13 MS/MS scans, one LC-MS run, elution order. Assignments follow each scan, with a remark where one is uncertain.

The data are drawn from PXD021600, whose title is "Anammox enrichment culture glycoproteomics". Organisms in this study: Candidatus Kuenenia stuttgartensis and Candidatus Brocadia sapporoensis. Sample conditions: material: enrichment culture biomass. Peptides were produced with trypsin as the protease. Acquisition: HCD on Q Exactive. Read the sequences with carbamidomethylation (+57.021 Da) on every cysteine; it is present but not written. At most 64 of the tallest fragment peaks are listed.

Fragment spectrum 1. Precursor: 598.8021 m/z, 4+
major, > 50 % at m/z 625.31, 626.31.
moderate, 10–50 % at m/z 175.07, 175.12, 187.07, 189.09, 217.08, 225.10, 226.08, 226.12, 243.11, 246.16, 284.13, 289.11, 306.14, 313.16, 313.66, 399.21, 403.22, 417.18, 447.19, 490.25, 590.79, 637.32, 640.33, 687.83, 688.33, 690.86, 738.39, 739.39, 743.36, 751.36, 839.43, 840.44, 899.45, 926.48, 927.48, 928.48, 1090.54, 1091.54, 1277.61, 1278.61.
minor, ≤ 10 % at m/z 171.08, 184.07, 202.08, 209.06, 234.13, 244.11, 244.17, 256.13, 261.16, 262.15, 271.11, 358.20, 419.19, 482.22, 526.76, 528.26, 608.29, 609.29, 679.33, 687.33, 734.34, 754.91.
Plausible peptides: {"HSAWISSDKTVQAHETRPDGR(me)": "55%", "HSAWISSDKTVQAHETR(me)PDGR": "20%", "another sequence or form": "25%"}
What each peak is under the best match:
y2 246.16
b7-H2O 751.36
b2 225.10
y12++ 690.86
y11++ 640.33
y10++ 590.79
y16++ 899.45
b4 482.22
y9++ 526.76
y13++ 754.91
y6++ 358.20

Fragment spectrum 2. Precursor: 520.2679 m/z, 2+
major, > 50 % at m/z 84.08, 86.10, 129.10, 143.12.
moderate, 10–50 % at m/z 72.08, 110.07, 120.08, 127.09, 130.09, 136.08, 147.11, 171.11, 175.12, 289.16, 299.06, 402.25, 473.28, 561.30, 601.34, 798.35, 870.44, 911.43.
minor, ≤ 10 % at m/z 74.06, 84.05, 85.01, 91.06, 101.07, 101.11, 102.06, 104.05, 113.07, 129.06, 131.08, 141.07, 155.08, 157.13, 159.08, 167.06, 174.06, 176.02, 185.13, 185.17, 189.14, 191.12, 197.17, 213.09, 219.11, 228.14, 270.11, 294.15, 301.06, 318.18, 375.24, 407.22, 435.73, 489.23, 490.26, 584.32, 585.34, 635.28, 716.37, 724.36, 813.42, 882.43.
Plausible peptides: {"KLYDMAE(me)R": "65%", "KLYD(me)MAER": "5%", "another sequence or form": "30%"}
What each peak is under the best match:
immonium K-NH3 84.08
immonium L/I 86.10
immonium Y 136.08
y6 798.35
y1 175.12
y7 911.43
a1 101.11
y5 635.28
immonium M 104.05
y2 318.18

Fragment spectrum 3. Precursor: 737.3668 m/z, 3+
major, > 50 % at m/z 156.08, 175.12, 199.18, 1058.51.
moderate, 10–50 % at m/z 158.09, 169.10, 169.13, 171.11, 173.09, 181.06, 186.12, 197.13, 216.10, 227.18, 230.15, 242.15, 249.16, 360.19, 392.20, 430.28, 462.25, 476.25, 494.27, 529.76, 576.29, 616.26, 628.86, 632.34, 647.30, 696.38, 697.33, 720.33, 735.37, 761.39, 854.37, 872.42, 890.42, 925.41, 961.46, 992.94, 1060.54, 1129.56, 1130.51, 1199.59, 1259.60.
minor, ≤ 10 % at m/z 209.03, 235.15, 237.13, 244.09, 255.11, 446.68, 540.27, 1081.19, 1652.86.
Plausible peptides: {"LITKEDGGHEAPAEESDAIAR isolated at M+1": "99%"}
Residues the ladder does not order: T3-H9, S16-D17, A18-A20
What each peak is:
y10 1058.51
a2 199.18
y1 175.12
y4 430.28
y11 1129.56
b9++ 476.25
b2 227.18
y9 961.46
int TK 230.15
y8 890.42
y7 761.39
y10++ 529.76
y6 632.34
y1-NH3 158.09
b11++ 576.29
y8-H2O 872.42
int AP 169.10

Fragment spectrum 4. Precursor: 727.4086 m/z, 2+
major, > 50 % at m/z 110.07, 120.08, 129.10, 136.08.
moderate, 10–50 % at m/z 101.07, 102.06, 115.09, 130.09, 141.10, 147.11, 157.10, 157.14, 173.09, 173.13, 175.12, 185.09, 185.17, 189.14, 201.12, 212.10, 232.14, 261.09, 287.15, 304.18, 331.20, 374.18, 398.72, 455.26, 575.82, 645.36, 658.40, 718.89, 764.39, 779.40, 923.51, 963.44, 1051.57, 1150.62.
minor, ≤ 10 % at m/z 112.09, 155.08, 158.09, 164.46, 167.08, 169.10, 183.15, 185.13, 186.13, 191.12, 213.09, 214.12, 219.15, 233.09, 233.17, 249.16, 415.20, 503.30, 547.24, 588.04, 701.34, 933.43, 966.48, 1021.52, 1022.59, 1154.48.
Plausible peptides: {"FRVGAGAHLLGGE(me)R": "80%", "another sequence or form": "20%"}
What each peak is:
immonium H 110.07
immonium F 120.08
precursor-NH3++ 718.89
b2-NH3 287.15
y1 175.12
b8++ 398.72
b2 304.18
b9++ 455.26
y12 1150.62
y11 1051.57
y12++ 575.82
y6 658.40
b8-NH3 779.40
y9 923.51
y13-NH3++ 645.36
b10 1022.59
y4-NH3 415.20
b10-NH3++ 503.30
immonium R-NH3 112.09
y1-NH3 158.09

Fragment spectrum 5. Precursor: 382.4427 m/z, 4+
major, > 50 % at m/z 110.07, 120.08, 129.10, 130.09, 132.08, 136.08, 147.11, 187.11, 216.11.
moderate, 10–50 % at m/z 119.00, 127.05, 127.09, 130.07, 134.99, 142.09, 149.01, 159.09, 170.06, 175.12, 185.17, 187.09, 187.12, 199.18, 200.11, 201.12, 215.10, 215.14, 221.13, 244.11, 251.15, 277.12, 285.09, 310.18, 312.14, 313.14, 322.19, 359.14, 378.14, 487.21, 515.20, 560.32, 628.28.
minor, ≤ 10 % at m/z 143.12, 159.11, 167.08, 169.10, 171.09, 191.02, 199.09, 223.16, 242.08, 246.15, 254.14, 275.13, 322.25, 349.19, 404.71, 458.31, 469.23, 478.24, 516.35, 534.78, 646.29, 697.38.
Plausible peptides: {"GWDVIEEHHLYK isolated at M+1": "99%"}
Organism: Kuenenia stuttgartiensis
Residues the ladder does not order: G1-W2, H9-L10
What each peak is:
y1-H2O 129.10
immonium H 110.07
a2 216.11
immonium Y 136.08
y1-NH3 130.09
y1 147.11
b2 244.11
b3 359.14
immonium W 159.09
y2 310.18
y4 560.32
y5 697.38
y8++ 534.78
y7-H2O++ 469.23
y7++ 478.24
y6-H2O++ 404.71
y5++ 349.19

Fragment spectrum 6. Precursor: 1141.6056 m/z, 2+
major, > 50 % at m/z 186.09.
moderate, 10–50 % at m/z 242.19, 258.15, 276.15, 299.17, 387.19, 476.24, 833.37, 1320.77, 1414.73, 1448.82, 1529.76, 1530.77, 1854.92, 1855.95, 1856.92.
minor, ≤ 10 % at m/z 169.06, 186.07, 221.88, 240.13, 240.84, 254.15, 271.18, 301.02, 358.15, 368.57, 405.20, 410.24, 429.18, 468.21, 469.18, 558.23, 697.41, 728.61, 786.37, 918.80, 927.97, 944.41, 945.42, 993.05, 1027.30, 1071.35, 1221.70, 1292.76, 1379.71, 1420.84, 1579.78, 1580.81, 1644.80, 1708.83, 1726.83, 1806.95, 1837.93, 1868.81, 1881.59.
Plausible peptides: {"ANIKPLDDRVVVQPMEAEEK isolated at M+1": "99%"}
Organism: Kuenenia stuttgartiensis
Residues the ladder does not order: A1-N2, P5-L6, R9-V11, P14-E16, E19-K20
What each peak is:
b2 186.09
y16 1854.92
y7 833.37
b13 1448.82
y4 476.24
b3 299.17
int IK 242.19
y13 iso1 1530.77
y12 1414.73
b12 1320.77
y2-H2O 258.15
y13 1529.76
y2 276.15
y3-H2O 387.19
int PMEA 429.18
y16++ 927.97
b2-NH3 169.06
y16-NH3 1837.93
y3 405.20
y8-NH3 iso1 945.42
a3 271.18
y14 1644.80
b11 1221.70
int PME 358.15
b4-NH3 410.24
y8-NH3 944.41

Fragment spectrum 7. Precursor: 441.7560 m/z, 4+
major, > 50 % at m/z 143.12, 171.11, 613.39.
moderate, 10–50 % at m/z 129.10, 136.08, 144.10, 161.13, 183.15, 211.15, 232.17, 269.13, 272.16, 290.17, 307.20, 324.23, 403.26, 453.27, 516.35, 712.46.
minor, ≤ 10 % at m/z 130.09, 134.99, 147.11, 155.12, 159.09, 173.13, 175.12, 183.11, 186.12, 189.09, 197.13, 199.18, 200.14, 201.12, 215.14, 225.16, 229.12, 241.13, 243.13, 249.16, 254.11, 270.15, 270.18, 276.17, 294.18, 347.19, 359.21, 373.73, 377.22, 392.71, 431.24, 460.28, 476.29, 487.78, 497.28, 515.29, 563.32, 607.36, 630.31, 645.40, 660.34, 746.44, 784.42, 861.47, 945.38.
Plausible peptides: no peptide assigned

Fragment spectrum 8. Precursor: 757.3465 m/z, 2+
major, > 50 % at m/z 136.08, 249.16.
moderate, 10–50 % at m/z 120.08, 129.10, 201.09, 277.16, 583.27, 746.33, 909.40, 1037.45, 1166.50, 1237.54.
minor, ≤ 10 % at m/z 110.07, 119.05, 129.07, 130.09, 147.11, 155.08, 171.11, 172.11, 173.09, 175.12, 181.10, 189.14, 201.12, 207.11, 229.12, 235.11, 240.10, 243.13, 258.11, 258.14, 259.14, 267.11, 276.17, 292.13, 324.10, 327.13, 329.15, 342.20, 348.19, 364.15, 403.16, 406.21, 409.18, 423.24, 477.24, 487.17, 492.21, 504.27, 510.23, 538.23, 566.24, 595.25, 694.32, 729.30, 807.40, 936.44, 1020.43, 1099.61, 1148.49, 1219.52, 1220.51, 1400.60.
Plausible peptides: {"LYAEQYYCFSR(me)": "90%"}
Error: +5.1 ppm
Organism: Kuenenia stuttgartiensis
Residues the ladder does not order: none
What each peak is:
immonium Y 136.08
a2 249.16
b2 277.16
y9 1237.54
y6 909.40
y7 1037.45
y5 746.33
y8 1166.50
y4 583.27
int AE 201.09
immonium F 120.08
b3 348.19
int AEQ 329.15
int YA-CO 207.11
y2 276.17
int YA 235.11
y3 423.24
int AE-CO 173.09
y4-NH3 566.24
int EQ 258.11
y7-NH3 1020.43
int EQ-H2O 240.10
y3-NH3 406.21
y7-H2O++ 510.23
y10 1400.60
int YAEQ 492.21
y8-H2O 1148.49
int YAE 364.15
b9-H2O 1220.51
y1-NH3 172.11
y1 189.14
int YC 324.10
int QY 292.13
b4 477.24
int YY 327.13
y9-H2O 1219.52
int YYC 487.17
y5-NH3 729.30

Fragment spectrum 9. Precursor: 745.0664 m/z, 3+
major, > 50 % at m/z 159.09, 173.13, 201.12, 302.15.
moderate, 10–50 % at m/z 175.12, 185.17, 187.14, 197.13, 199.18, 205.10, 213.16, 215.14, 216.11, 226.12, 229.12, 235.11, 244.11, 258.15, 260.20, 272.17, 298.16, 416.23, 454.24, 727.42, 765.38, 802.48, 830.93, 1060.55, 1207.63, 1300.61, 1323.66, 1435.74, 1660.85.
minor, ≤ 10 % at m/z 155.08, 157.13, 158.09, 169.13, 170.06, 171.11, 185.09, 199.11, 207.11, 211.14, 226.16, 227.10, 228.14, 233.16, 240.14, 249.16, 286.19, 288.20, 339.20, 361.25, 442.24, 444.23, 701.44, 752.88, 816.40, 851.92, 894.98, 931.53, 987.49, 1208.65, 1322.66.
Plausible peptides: {"SLGWKPQIDFEEGLRDTIK isolated at M+1": "99%"}
Residues the ladder does not order: S1-L2, P6-Q7, G13-D16, I18-K19
What each peak is:
a2 173.13
immonium W 159.09
b2 201.12
y14++ 830.93
b3 258.15
y7 802.48
a4 416.23
y10 1207.63
y11 iso1 1323.66
y14 1660.85
y2 260.20
y12 1435.74
y9 1060.55
b3-H2O 240.14
y11 1322.66
y8 931.53
int GLRD 442.24
y15++ 894.98
int PQI 339.20
b4 444.23
y3 361.25

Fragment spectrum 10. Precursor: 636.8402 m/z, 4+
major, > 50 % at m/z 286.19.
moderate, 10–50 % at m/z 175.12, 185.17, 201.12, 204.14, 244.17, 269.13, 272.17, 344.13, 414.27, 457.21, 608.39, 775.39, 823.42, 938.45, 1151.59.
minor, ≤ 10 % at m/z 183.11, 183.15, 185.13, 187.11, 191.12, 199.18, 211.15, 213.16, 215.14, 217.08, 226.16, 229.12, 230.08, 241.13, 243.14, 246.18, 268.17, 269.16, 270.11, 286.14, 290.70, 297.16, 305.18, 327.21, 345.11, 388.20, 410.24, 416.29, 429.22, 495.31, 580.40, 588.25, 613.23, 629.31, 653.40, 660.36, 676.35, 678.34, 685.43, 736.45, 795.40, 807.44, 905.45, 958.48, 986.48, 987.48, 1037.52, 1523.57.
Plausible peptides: {"GIRPALQADGGDIELVDYEDGIVK isolated at M+1": "90%"}
Organism: Kuenenia stuttgartiensis
Residues the ladder does not order: G1-R3, P4-A5, A8-D12, I13-L15, E19-D20, G21-I22, V23-K24
What each peak is:
y7 823.42
b12 1151.59
y8 938.45
b6 608.39
b5 495.31
b3 327.21
b7 736.45
y4 416.29
a6 580.40
y9 1037.52
y2 246.18
y6 660.36

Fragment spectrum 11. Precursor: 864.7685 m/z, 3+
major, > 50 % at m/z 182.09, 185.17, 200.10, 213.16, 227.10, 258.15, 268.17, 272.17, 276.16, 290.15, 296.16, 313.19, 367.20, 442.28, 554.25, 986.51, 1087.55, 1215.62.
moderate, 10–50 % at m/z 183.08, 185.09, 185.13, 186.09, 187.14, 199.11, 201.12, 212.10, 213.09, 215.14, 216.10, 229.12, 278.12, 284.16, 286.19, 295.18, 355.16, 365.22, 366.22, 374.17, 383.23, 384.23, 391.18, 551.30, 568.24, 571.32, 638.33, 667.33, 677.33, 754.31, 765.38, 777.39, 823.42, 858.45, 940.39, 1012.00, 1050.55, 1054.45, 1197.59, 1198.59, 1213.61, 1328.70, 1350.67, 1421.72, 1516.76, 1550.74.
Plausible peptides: {"QAIAANPEFVEAHYNLGVLYDEK isolated at M+1": "99%"}
Organism: Kuenenia stuttgartiensis
Residues the ladder does not order: Q1-A2, A5-N6, P7-V10, N15-L16, G17-V18, E22-K23
What each peak is:
b3-NH3 296.16
b2 200.10
b2-H2O 182.09
y2-H2O 258.15
b3 313.19
b4-NH3 367.20
y2 276.16
y4 554.25
y7 823.42
y5 667.33
int PEF 374.17
y10 1213.61
y3 391.18
b6-H2O 551.30
b3-H2O 295.18
y17++ 1012.00
b8-H2O 777.39
b4 384.23
b4-H2O 366.22
y12 1421.72
y13 1550.74
y11 1350.67
y9 1050.55
b2-NH3 183.08

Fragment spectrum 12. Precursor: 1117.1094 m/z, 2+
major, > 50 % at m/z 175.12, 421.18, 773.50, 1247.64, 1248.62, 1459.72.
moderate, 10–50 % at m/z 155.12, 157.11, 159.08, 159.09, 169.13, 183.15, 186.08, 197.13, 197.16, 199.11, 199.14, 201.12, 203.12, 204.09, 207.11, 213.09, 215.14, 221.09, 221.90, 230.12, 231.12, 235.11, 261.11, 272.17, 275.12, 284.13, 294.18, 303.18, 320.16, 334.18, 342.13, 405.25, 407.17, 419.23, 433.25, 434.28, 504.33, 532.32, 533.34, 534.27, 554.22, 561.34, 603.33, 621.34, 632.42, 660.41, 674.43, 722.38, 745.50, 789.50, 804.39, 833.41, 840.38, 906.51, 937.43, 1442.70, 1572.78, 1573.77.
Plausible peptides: {"KLGYVVIPDPEDALTQQAFK isolated at M+1": "90%"}
Organism: Kuenenia stuttgartiensis
Residues the ladder does not order: K1-V5, P8-D9, P10-D12, A13-L14, Q16-A18, F19-K20
What each peak is:
y13 1459.72
y11 1247.64
b7 773.50
b6 660.41
int GYV 320.16
b5 561.34
a5 533.34
a7 745.50
int LGYV 433.25
a6 632.42
int DPE 342.13
y8 906.51
y6 722.38
y2 294.18
y14 iso1 1573.77
int GYVV 419.23
int LGY 334.18
y14 1572.78
y13-NH3 1442.70
y5 621.34

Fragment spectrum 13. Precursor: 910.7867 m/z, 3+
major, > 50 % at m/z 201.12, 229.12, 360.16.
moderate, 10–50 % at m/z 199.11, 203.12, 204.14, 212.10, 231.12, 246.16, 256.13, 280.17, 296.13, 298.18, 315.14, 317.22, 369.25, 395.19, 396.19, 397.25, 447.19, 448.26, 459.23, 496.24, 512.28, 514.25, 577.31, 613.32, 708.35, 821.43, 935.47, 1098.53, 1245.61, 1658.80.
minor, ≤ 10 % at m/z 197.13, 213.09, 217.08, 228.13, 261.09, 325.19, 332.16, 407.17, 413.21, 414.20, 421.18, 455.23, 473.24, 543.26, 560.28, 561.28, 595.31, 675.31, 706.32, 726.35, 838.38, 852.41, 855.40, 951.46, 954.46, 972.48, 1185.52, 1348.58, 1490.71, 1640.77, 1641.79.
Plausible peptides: {"DIMVTDPTVVPASGTFYNLMEMLGK isolated at M+1": "99%"}
Organism: Kuenenia stuttgartiensis
Residues the ladder does not order: D1-I2, P7-V9, P11-A12, S13-T15, G24-K25
What each peak is:
a2 201.12
b2 229.12
b3 360.16
y2 204.14
int PTV-H2O 280.17
y15 1658.80
int PTV 298.18
y9 1098.53
y8 935.47
y6 708.35
b4 459.23
int MV-CO 203.12
int PT 199.11
int PTVV 397.25
y4 448.26
int MV 231.12
y3 317.22
int PAS 256.13
y5 577.31
y7 821.43
int MVTD 447.19
y10 1245.61
int TD 217.08
y15-NH3 1641.79
y13 1490.71
b9 972.48
int PASGT 414.20
y15-H2O 1640.77
b5 560.28
int NL 228.13
int DP 213.09
int VP 197.13
a3 332.16
b6 675.31
b8-H2O 855.40
int VTDP 413.21
b9-H2O 954.46
int ME 261.09